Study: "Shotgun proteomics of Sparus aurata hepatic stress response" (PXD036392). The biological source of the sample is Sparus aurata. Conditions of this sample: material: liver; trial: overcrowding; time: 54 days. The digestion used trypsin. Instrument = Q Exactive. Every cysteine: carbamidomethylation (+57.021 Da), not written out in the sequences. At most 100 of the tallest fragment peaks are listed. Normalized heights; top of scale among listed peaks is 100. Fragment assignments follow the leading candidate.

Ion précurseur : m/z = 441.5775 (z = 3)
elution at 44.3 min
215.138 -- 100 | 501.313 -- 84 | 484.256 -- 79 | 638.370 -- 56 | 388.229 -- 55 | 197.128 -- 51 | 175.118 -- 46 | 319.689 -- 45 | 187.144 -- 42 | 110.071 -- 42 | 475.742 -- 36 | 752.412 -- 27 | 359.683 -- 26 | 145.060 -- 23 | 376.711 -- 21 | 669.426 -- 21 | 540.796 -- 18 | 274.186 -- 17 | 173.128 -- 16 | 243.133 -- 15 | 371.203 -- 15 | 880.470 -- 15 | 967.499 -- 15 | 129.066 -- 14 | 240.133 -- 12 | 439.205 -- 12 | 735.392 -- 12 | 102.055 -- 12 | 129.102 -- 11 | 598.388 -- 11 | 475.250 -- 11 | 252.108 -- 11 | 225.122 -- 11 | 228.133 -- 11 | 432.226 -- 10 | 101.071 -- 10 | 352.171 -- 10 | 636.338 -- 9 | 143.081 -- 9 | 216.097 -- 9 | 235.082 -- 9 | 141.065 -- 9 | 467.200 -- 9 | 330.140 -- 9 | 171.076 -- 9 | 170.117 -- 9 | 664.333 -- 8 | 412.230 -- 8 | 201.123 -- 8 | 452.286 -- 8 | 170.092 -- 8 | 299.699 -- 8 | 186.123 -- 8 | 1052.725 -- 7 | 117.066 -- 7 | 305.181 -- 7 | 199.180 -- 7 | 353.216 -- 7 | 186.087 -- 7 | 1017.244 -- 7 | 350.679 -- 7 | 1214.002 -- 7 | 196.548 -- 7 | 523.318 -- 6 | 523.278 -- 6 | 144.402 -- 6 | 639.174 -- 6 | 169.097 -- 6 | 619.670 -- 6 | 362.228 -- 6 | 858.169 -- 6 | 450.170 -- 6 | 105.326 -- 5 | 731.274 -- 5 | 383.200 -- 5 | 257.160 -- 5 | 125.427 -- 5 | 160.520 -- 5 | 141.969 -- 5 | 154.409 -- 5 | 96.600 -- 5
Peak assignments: 175.118 is y1 | 274.186 is y2 | 388.229 is y3 | 501.313 is y4 | 638.370 is y5 | 319.689 is y5²⁺ | 752.412 is y6 | 376.711 is y6²⁺ | 412.230 is y7²⁺ | 880.470 is y8 | 967.499 is y9 | 484.256 is y9²⁺ | 540.796 is y10²⁺ | 243.133 is b2 | 257.160 is y2-NH3 | 371.203 is y3-NH3 | 735.392 is y6-NH3 | 432.226 is y8-NH3²⁺ | 475.250 is y9-H2O²⁺ | 475.742 is y9-NH3²⁺ | 225.122 is b2-H2O | 102.055 is a1 | 215.138 is a2 | 101.071 is int(GA-CO) | 117.066 is int(SG-CO) | 129.066 is int(GA) | 145.060 is int(SG) | 173.128 is int(LS-CO) | 186.087 is int(AN) | 201.123 is int(LS) | 216.097 is int(SGA) | 228.133 is int(IN) | 252.108 is int(NH) | 330.140 is int(SGAN) | 110.071 is immonium H
Interpretation: ELLSGANHINVR
P(correct): 0.99
Modifications: none
Calculated monoisotopic mass: 1321.7102 Da
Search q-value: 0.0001
Residues whose order the peaks leave open: E1-L2